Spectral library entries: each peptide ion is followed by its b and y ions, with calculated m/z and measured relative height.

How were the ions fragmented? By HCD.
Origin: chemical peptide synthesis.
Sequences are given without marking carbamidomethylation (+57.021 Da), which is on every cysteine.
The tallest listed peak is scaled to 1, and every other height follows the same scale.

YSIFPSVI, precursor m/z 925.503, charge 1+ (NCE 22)
231.170;0.016 = y2+
251.103;0.009 = b2+
318.202;0.007 = y3+
364.187;0.067 = b3+
415.255;1.000 = y4+
511.255;0.103 = b4+
562.324;0.236 = y5+
608.308;0.033 = b5+
675.408;0.030 = y6+
695.340;0.037 = b6+
794.408;0.249 = b7+

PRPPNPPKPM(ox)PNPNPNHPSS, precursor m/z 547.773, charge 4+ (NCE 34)
106.050;0.047 = y1+
193.082;0.032 = y2+
224.637;0.032 = b4++
254.161;0.504 = b2+
281.658;0.581 = b5++
290.135;0.377 = y3+
319.648;0.112 = y6++
330.185;0.108 = b6++
351.214;0.120 = b3+
376.871;0.076 = b10+++
378.711;0.035 = b7++
425.196;0.369 = y8++
427.194;0.152 = y4+
442.759;0.030 = b8++
447.236;0.270 = b12+++
479.587;0.044 = b13+++
491.285;0.049 = b9++
541.237;0.059 = y5+
562.310;1.000 = b5+
564.803;0.496 = b10++
613.329;0.051 = b11++
638.289;0.926 = y6+
652.788;0.012 = y12++
659.362;0.037 = b6+
670.351;0.866 = b12++
752.332;0.119 = y7+
756.415;0.016 = b7+
765.362;0.024 = y14++
775.898;0.036 = b14++
849.385;0.389 = y8+
881.446;0.025 = b16++
884.510;0.122 = b8+

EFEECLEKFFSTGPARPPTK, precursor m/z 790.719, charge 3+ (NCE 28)
147.113;0.150 = y1+
277.118;0.333 = b2+
345.213;0.023 = y3+
383.732;0.503 = y7++
406.161;0.165 = b3+
412.243;0.502 = y8++
442.266;0.307 = y4+
462.767;0.382 = y9++
506.283;0.270 = y10++
533.232;0.048 = b8++
535.203;0.056 = b4+
579.817;0.164 = y11++
598.367;0.093 = y5+
606.766;0.061 = b9++
653.351;0.098 = y12++
669.404;0.059 = y6+
680.300;0.039 = b10++
695.234;0.044 = b5+
717.399;0.177 = y13++
723.816;0.026 = b11++
766.457;1.000 = y7+
781.920;0.250 = y14++
808.318;0.096 = b6+
823.478;0.795 = y8+
838.462;0.225 = y15++
918.477;0.422 = y16++
924.526;0.343 = y9+
937.361;0.129 = b7+
964.946;0.093 = b16++
982.999;0.346 = y17++
1011.558;0.484 = y10+
1047.520;0.273 = y18++
1065.456;0.052 = b8+
1112.523;0.061 = b19++
1158.627;0.115 = y11+
1212.524;0.136 = b9+
1305.695;0.061 = y12+
1359.593;0.042 = b10+
1446.625;0.024 = b11+

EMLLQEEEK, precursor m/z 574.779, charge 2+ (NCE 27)
147.113;0.079 = y1+
261.090;0.441 = b2+
276.155;0.111 = y2+
331.653;0.018 = y5++
374.174;0.164 = b3+
388.195;0.152 = y6++
405.198;0.095 = y3+
444.737;0.184 = y7++
487.258;0.022 = b4+
510.258;0.032 = y8++
534.241;0.476 = y4+
615.317;0.005 = b5+
662.299;1.000 = y5+
744.360;0.006 = b6+
775.383;0.874 = y6+
873.402;0.005 = b7+
888.467;0.631 = y7+
1002.445;0.002 = b8+
1019.508;0.024 = y8+

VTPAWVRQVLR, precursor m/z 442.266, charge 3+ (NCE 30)
175.119;0.061 = y1+
201.123;0.089 = b2+
288.203;0.007 = y2+
336.219;0.005 = y5++
385.753;0.019 = y6++
387.271;0.002 = y3+
478.793;0.158 = y7++
514.312;0.245 = y8++
515.330;0.023 = y4+
519.298;0.003 = b9++
562.838;1.000 = y9++
613.362;0.063 = y10++

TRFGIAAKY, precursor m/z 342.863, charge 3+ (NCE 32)
182.081;0.427 = y1+
226.629;0.027 = y4++
258.156;0.256 = b2+
310.176;0.490 = y2+
381.213;0.178 = y3+
405.224;0.116 = b3+
452.250;0.159 = y4+
462.246;1.000 = b4+
575.330;0.125 = b5+

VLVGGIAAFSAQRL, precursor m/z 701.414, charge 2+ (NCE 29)
132.102;0.005 = y1+
213.160;1.000 = b2+
288.203;0.056 = y2+
312.228;0.104 = b3+
369.250;0.057 = b4+
416.262;0.055 = y3+
426.271;0.137 = b5+
432.240;0.006 = y8++
487.299;0.089 = y4+
488.782;0.005 = y9++
539.355;0.068 = b6+
545.804;0.008 = y11++
574.331;0.238 = y5+
595.338;0.067 = y12++
610.392;0.040 = b7+
635.867;0.008 = b13++
651.880;0.011 = y13++
681.429;0.028 = b8+
721.399;0.328 = y6+
792.436;0.386 = y7+
828.498;0.008 = b9+
863.473;0.710 = y8+
915.530;0.002 = b10+
976.557;0.092 = y9+
986.567;0.002 = b11+
1033.579;0.157 = y10+
1090.600;0.569 = y11+
1189.669;0.323 = y12+
1302.753;0.014 = y13+

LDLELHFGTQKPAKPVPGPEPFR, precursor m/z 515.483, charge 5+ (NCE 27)
175.119;0.126 = y1+
210.124;0.093 = y3++
229.118;0.532 = b2+
322.187;0.061 = y2+
323.171;0.473 = y5++
375.213;0.035 = y10+++
400.208;0.992 = y7++
419.240;1.000 = y3+
431.243;0.130 = y12+++
471.245;0.038 = b4+
548.283;0.173 = y4+
559.310;0.149 = b15+++
569.318;0.051 = y16+++
618.340;0.202 = y17+++
643.691;0.214 = b18+++
645.336;0.377 = y5+
646.362;0.490 = y12++
664.027;0.173 = y18+++
701.721;0.108 = y19+++
702.357;0.270 = y6+
744.736;0.071 = y20+++
774.438;0.156 = y14++
799.410;0.227 = y7+
995.531;0.069 = y9+
995.536;0.069 = y18++